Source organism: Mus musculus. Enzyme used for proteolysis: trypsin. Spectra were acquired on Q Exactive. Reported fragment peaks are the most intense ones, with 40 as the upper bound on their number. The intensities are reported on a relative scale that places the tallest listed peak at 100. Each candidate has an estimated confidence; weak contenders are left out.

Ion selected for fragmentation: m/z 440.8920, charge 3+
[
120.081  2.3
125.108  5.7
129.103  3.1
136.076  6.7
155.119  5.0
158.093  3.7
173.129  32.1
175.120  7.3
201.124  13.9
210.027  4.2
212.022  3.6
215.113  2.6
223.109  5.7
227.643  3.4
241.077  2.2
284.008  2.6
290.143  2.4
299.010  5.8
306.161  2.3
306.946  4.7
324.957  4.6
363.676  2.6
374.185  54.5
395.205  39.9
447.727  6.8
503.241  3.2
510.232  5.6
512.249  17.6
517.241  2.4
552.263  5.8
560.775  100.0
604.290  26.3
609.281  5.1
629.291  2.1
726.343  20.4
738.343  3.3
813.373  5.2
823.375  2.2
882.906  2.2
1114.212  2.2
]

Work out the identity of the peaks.
y1 +R 175.120, y3 +YG 395.205, y4 +D 510.232, y6 +VE 738.343, y7++ +R 447.727, y8++ +E 512.249, y9++ +P 560.775, y9+++ 374.185, y10++ +S 604.290, b2 +LS 201.124, y1-NH3 158.093, y2-NH3 215.113, y8-H2O++ 503.241, y9-NH3++ 552.263, a2 173.129, internal-PERVED 726.343, imm Y 136.076

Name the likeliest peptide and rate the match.
LSPERVEDYGR (99%)